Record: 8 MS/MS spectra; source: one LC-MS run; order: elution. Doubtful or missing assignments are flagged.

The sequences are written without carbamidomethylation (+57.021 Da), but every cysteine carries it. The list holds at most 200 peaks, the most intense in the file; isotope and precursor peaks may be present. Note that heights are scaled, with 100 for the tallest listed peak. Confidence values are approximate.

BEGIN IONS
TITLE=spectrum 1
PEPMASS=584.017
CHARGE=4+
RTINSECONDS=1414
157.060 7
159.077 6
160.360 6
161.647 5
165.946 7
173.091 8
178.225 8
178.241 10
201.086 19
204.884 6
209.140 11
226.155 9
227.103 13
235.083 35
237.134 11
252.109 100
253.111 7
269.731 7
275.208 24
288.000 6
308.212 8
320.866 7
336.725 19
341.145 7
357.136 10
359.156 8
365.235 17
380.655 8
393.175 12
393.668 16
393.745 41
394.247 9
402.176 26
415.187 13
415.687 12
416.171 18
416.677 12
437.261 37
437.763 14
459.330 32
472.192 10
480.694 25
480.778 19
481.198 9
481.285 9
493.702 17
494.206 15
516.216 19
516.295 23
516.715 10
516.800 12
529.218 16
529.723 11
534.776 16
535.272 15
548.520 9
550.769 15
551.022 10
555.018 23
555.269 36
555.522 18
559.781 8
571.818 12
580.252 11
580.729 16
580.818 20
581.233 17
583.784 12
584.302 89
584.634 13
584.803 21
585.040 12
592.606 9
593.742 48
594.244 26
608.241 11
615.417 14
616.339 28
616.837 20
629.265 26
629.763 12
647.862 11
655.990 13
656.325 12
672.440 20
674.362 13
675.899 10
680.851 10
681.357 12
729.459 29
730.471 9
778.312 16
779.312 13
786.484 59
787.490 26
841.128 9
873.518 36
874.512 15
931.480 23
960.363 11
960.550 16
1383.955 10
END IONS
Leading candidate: NHPGSDTS(+79.97)PEAEASSGGGGVALKK
Assignment confidence: 0.75
Other contenders: NHPGSDT(+79.97)SPEAEASSGGGGVALKK [0.25]
Too few site-determining ions to place the modification firmly.
What each peak is, assuming the first:
m/z 159.077: internal-AS
m/z 173.091: internal-EA-CO
m/z 201.086: internal-EA
m/z 227.103: internal-PE
m/z 235.083: b2-NH3
m/z 252.109: b2
m/z 253.111: b2 iso1
m/z 275.208: y2
m/z 308.212: y6(2+)
m/z 336.725: y7(2+)
m/z 359.156: internal-AEAS
m/z 365.235: y8(2+)
m/z 393.745: y9(2+)
m/z 394.247: y9(2+) iso1
m/z 437.261: y10(2+)
m/z 437.763: y10(2+) iso1
m/z 459.330: y4
m/z 480.778: y11(2+)
m/z 516.295: y12(2+)
m/z 516.800: y12(2+) iso1
m/z 571.818: y13-H2O(2+)
m/z 580.252: a6
m/z 580.818: y13(2+)
m/z 608.241: b6
m/z 615.417: y6
m/z 616.339: y14(2+)
m/z 616.837: y14(2+) iso1
m/z 672.440: y7
m/z 680.851: y15(2+)
m/z 681.357: y15(2+) iso1
m/z 729.459: y8
m/z 778.312: b8-H3PO4
m/z 779.312: b8-H3PO4 iso1
m/z 786.484: y9
m/z 787.490: y9 iso1
m/z 873.518: y10
m/z 960.550: y11

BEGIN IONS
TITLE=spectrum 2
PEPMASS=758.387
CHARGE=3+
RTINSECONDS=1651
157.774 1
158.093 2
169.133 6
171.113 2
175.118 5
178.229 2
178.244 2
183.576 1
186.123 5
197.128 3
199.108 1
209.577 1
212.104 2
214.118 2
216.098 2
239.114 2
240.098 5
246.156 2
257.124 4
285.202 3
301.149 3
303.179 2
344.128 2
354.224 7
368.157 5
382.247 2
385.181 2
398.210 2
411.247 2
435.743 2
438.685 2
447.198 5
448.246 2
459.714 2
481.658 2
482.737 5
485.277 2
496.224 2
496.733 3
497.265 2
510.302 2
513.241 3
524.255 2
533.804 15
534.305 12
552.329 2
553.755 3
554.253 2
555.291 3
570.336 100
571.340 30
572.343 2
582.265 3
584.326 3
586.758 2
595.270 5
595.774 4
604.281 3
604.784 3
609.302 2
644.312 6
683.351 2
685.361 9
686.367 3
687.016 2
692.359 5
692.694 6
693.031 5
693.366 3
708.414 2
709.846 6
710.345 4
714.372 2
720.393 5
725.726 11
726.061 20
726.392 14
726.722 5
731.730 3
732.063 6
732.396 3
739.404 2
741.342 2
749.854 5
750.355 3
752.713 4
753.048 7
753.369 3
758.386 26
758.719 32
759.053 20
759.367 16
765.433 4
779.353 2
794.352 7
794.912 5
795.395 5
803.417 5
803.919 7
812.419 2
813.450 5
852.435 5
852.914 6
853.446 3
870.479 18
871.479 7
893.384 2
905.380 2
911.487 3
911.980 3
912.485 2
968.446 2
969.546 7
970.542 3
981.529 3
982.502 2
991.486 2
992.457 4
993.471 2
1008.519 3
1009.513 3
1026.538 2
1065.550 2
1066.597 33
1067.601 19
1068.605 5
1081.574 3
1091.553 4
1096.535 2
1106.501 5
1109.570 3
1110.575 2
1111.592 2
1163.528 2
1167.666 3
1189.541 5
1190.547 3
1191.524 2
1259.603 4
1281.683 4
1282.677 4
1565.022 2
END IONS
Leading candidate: VM(+15.99)ATFTEFYTTLLGFVNFR
Assignment confidence: 0.40
Other contenders: another sequence or form [0.60]
What each peak is:
m/z 158.093: y1-NH3
m/z 175.118: y1
m/z 533.804: y9(2+)
m/z 534.305: y9(2+) iso1
m/z 584.326: y10(2+)
m/z 739.404: y12(2+)
m/z 752.713: p-NH3(3+)
m/z 753.048: p-NH3(3+) iso1
m/z 758.386: p(3+)
m/z 758.719: p(3+) iso1
m/z 759.053: p(3+) iso2
m/z 794.912: y13-H2O(2+)
m/z 795.395: y13-NH3(2+)
m/z 803.919: y13(2+)
m/z 1066.597: y9
m/z 1067.601: y9 iso1
m/z 1068.605: y9 iso2
m/z 1106.501: b9
m/z 1167.666: y10
m/z 1189.541: b10-H2O
m/z 1190.547: b10-H2O iso1

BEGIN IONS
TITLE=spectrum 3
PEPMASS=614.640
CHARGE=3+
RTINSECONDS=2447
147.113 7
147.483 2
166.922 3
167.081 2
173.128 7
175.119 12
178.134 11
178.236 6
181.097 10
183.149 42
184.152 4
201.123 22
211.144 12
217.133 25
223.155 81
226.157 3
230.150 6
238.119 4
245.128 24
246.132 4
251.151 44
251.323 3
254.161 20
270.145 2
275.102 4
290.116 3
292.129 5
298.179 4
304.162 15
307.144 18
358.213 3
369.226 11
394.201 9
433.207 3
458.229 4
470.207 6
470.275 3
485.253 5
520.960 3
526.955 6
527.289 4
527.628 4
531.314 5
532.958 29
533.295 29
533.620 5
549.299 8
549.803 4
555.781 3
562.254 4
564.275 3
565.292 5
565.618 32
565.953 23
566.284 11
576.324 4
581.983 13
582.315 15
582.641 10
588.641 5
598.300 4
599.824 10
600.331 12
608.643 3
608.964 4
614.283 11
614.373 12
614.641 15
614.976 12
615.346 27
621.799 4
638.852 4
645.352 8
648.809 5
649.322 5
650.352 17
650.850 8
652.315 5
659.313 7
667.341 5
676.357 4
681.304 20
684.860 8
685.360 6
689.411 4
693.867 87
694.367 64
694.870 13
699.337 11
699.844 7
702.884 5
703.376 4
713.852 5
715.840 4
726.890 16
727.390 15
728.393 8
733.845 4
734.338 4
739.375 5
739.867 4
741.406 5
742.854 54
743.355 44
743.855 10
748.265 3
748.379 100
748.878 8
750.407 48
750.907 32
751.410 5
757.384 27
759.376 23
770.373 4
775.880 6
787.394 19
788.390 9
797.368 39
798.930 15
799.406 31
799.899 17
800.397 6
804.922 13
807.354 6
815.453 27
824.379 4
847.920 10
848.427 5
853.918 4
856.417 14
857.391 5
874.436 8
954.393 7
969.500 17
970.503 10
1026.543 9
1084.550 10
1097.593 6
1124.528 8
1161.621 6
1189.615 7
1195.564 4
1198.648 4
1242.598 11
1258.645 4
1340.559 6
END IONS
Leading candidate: FPISTTKIS(+79.97)PKEEER
Assignment confidence: 0.99
What each peak is:
m/z 175.119: y1
m/z 217.133: a2
m/z 245.128: b2
m/z 246.132: b2 iso1
m/z 304.162: y2
m/z 358.213: b3
m/z 394.201: y6(2+)
m/z 433.207: y3
m/z 485.253: y8-H3PO4(2+)
m/z 549.299: y9-H3PO4(2+)
m/z 549.803: y9-H3PO4(2+) iso1
m/z 562.254: y4
m/z 565.618: y14(3+)
m/z 565.953: y14(3+) iso1
m/z 566.284: y14(3+) iso2
m/z 581.983: p-H3PO4(3+)
m/z 582.315: p-H3PO4(3+) iso1
m/z 599.824: y10-H3PO4(2+)
m/z 600.331: y10-H3PO4(2+) iso1
m/z 608.643: p-H2O(3+)
m/z 608.964: p-NH3(3+)
m/z 614.641: p(3+)
m/z 614.976: p(3+) iso1
m/z 648.809: y10(2+)
m/z 650.352: y11-H3PO4(2+)
m/z 650.850: y11-H3PO4(2+) iso1
m/z 693.867: y12-H3PO4(2+)
m/z 694.367: y12-H3PO4(2+) iso1
m/z 694.870: y12-H3PO4(2+) iso2
m/z 699.337: y11(2+)
m/z 699.844: y11(2+) iso1
m/z 733.845: y12-H2O(2+)
m/z 734.338: y12-NH3(2+)
m/z 742.854: y12(2+)
m/z 743.355: y12(2+) iso1
m/z 743.855: y12(2+) iso2
m/z 750.407: y13-H3PO4(2+)
m/z 750.907: y13-H3PO4(2+) iso1
m/z 751.410: y13-H3PO4(2+) iso2
m/z 770.373: y6-NH3
m/z 787.394: y6
m/z 798.930: y14-H3PO4(2+)
m/z 847.920: y14(2+)
m/z 848.427: y14(2+) iso1
m/z 856.417: y7-H3PO4
m/z 954.393: y7
m/z 969.500: y8-H3PO4
m/z 970.503: y8-H3PO4 iso1
m/z 1097.593: y9-H3PO4
m/z 1195.564: y9
m/z 1198.648: y10-H3PO4

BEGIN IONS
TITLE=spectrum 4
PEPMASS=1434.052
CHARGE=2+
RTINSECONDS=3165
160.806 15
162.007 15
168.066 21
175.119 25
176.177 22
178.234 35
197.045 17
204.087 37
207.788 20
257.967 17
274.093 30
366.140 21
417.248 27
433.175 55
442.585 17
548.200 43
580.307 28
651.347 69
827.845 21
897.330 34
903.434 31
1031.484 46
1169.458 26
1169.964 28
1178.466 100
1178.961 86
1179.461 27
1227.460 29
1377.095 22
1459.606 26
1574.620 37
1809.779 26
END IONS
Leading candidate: EGINPGYDDYADS(+79.97)DEDQHDAYLER
Assignment confidence: 0.90
What each peak is:
m/z 175.119: y1
m/z 417.248: y3
m/z 433.175: internal-PGYD
m/z 548.200: internal-PGYDD
m/z 580.307: y4
m/z 651.347: y5
m/z 903.434: y7
m/z 1031.484: y8
m/z 1178.466: b11-NH3
m/z 1179.461: b11-NH3 iso1
m/z 1227.460: y20(2+)
m/z 1459.606: y12-H3PO4

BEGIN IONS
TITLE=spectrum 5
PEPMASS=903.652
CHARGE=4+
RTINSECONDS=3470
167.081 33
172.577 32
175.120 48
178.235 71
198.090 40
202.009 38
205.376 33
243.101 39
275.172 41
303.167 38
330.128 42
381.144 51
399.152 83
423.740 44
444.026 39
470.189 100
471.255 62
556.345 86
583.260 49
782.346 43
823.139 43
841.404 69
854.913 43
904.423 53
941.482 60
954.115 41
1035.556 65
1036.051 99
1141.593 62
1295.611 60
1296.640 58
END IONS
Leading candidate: (+42.01)-AESSAATQS(+79.97)PSVSSSSSGAEPSALGGGGGSPGACPALGAK
Assignment confidence: 0.25
Other contenders: (+42.01)-AESSAATQSPSVSSSSSGAEPSALGGGGGS(+79.97)PGACPALGAK [0.20]; (+42.01)-AESS(+79.97)AATQSPSVSSSSSGAEPSALGGGGGSPGACPALGAK [0.05]; another sequence or form [0.50]
Too few site-determining ions to place the modification firmly.
What each peak is, assuming the first:
m/z 243.101: b2
m/z 275.172: y3
m/z 330.128: b3
m/z 399.152: b4-H2O
m/z 470.189: b5-H2O
m/z 471.255: y10(2+)
m/z 556.345: y6
m/z 841.404: y20(2+)
m/z 941.482: y10
m/z 1295.611: y16-H2O

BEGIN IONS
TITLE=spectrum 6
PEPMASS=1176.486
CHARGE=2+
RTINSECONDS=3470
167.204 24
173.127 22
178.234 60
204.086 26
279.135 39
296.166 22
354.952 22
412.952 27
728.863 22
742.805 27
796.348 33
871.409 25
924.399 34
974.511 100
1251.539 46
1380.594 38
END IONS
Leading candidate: SLSSGFS(+79.97)PEEAQQQDEEFEK
Assignment confidence: 0.50
Other contenders: another sequence or form [0.50]
What each peak is:
m/z 173.127: a2
m/z 796.348: y6
m/z 924.399: y7
m/z 1251.539: y10
m/z 1380.594: y11

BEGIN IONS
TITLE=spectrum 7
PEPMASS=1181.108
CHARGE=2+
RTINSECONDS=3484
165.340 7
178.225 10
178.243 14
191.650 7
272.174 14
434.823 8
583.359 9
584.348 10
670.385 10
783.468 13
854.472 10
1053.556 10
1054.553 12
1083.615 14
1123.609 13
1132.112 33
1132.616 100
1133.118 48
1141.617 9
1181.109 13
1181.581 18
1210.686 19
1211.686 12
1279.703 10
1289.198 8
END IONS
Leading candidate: VQSLEGEKLS(+79.97)PKSDISPLTPR
Assignment confidence: 0.85
Other contenders: another sequence or form [0.15]
What each peak is:
m/z 272.174: y2
m/z 583.359: y5
m/z 670.385: y6
m/z 783.468: y7
m/z 1053.556: b10-H3PO4
m/z 1054.553: b10-H3PO4 iso1
m/z 1132.112: p-H3PO4(2+)
m/z 1181.109: p(2+)
m/z 1210.686: y11
m/z 1211.686: y11 iso1
m/z 1279.703: y12-H3PO4

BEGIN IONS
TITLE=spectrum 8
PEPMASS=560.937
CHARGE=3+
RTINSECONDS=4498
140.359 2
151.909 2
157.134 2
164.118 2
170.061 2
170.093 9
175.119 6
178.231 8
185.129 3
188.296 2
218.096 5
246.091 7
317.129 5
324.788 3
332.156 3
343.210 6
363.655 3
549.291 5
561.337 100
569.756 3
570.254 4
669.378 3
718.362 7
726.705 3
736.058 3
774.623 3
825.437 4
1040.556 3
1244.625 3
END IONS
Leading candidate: NMALLSQLYHS(+79.97)PAR
Assignment confidence: 0.99
What each peak is:
m/z 157.134: internal-AL-CO
m/z 175.119: y1
m/z 185.129: internal-AL
m/z 218.096: a2
m/z 246.091: b2
m/z 317.129: b3
m/z 343.210: y3
m/z 549.291: y5-H3PO4
m/z 569.756: y9(2+)
m/z 570.254: y9(2+) iso1
m/z 669.378: y12-H3PO4(2+)
m/z 718.362: y12(2+)
m/z 825.437: y7-H3PO4

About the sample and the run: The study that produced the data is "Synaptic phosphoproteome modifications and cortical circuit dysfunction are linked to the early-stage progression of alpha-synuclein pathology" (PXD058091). The sample was obtained from Mus musculus. Conditions of this sample: strain: C57; material: sensorimotor cortex homogenate; treatment: alpha-synuclein preformed fibrils; time: 3 months post-injection; extract: phosphopeptide enrichment (PolyMAC). Enzymatic digestion was performed using trypsin. Run on Orbitrap Fusion Lumos, fragmented with HCD.